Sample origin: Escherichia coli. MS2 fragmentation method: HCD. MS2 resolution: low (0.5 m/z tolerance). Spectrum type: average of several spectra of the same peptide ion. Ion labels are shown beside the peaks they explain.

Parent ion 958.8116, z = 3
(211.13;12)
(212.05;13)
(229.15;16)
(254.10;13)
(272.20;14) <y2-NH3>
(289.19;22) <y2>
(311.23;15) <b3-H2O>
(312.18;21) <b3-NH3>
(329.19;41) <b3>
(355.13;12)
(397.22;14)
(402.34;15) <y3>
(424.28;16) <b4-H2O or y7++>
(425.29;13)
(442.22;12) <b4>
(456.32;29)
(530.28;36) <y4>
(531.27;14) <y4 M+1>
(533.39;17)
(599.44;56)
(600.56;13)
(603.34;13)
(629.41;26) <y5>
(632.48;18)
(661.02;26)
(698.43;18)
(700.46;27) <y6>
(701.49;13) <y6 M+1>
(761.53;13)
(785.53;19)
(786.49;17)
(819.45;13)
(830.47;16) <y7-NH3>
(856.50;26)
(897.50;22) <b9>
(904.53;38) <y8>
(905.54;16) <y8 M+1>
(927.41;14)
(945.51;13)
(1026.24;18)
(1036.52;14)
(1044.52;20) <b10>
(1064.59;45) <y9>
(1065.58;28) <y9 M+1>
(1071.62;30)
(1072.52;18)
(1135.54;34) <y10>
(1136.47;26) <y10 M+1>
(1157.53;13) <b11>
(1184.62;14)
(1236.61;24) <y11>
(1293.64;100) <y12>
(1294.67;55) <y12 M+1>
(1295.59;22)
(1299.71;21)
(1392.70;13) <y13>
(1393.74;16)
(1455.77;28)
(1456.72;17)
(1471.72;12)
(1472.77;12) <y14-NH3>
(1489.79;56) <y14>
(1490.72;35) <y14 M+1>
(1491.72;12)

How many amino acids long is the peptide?
It has 27 residues.

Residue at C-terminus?
R (arginine).

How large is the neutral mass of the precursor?
Computed: 2873.413 Da. Method: (m/z − 1.00728) × 3.

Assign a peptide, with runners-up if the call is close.
QAELPASAEFINNPVGTAC(+57.02)GFAVQLNR, confident